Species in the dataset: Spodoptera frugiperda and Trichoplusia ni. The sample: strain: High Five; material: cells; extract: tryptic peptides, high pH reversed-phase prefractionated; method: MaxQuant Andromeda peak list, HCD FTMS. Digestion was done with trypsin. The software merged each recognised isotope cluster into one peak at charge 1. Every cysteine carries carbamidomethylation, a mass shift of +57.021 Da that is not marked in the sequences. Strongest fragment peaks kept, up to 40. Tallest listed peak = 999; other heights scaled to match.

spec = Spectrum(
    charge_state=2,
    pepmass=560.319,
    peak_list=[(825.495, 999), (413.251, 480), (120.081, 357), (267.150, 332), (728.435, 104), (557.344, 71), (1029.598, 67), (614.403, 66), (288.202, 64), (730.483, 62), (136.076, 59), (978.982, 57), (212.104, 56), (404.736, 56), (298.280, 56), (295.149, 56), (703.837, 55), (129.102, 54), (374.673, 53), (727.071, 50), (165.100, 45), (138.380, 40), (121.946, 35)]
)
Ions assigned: Imm-F (120.081); PN internal (212.104); a2 (267.150); y2 (288.202); b2 (295.149); y7-NH3++ (404.736); y7++ (413.251); y5 (614.403); y6 (728.435); y7 (825.495)
Match: FFPNNVLLR
Confidence in the match: 99%
Bond coverage: 4 of 8
Source protein: Tetratricopeptide repeat protein 37 (LOC113507019, A0A7E5WZQ4)
Location: 211-219
Precursor neutral mass: 1118.623 Da
Order not shown by the fragments: N5-L7, L8-R9